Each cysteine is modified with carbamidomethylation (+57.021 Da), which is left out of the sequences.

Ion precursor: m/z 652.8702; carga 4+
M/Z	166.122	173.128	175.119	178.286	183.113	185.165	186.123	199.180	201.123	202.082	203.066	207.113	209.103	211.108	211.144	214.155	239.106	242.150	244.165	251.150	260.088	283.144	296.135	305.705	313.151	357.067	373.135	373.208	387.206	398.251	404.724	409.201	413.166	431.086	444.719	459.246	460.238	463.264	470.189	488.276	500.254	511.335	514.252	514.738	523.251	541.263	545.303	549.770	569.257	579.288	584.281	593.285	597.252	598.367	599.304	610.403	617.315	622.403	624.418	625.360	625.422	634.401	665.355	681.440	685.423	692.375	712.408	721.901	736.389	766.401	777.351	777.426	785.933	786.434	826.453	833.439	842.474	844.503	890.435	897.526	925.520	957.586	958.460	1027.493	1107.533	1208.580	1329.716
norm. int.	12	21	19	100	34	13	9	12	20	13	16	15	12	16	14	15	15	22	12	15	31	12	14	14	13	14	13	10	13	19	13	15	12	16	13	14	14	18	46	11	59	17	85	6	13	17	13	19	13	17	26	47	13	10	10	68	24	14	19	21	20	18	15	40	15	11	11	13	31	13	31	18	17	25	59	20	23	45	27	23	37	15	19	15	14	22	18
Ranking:
1. RLQINSNVLQIENELYAPIRPK - 98%
Monoisotopic mass: 2607.4497 Da; Precursor error: +0.8 ppm; Share of listed intensity explained: 29%; Bonds covered: 13 of 21; Protein match: Glutamate--cysteine ligase (gshA, Q8X900); Residues: 285-306; Organism: Escherichia coli; Measured neutral mass: 2607.452 Da; Order not shown by the fragments: R1-Q3, N5-S6, E12-E14, P18-R20, P21-K22
Marked peaks:
y2 244.165
y5++ 305.705
int. ENE 373.135
b3 398.251
b7-H2O++ 404.724
b8++ 463.264
b4 511.335
y5 610.403
y11++ 665.355
y6 681.440
b6 712.408
y12++ 721.901
y13-NH3++ 777.426
y13++ 785.933
y13++ isotope 786.434
b7 826.453
y14++ 842.474
y7 844.503
a8 897.526
b8 925.520
y8 957.586
y11 1329.716

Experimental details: In terms of species, the sample is from Escherichia coli. Experimental condition: run type: fraction series; strain: K12; material: affinity pull-down eluate from cell lysate; genotype: SPA-tagged nusG; treatment: anti-FLAG pull-down, bait NusG; extract: sulfo-SDA crosslinked tryptic peptides, peptide size exclusion fraction; fraction: SEC fraction 07. Enzyme used for proteolysis: trypsin. The mass spectrometer was Orbitrap Fusion Lumos.